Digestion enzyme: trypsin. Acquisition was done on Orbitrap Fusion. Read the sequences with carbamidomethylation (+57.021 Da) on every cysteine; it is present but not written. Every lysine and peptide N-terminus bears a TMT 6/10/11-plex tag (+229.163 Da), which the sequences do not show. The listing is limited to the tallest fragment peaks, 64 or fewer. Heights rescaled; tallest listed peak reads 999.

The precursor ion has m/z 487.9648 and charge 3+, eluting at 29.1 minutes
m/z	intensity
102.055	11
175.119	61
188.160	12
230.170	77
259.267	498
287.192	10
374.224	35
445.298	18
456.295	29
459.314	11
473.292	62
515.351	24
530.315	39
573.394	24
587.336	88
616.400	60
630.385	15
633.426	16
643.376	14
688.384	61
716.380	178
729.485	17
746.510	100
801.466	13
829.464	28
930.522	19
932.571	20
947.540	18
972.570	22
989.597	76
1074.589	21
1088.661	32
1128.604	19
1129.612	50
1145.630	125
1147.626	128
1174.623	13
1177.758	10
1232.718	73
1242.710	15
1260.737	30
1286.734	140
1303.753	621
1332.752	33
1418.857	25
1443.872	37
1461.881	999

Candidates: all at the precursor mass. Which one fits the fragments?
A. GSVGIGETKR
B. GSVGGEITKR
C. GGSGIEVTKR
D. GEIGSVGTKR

Selected: B, GSVGGEITKR.

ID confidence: 99%
Ion assignments:
imm(E): 102.055
y1: 175.119
whole tag: 230.170
b1: 287.192
b2: 374.224
a3: 445.298
b3: 473.292
y2-NH3: 515.351
b4: 530.315
b5: 587.336
y3-NH3: 616.400
y3: 633.426
a6: 688.384
b6: 716.380
y4-NH3: 729.485
y4: 746.510
a7: 801.466
b7: 829.464
y6: 932.571
y7-NH3: 972.570
y7: 989.597
y8: 1088.661
p: 1461.881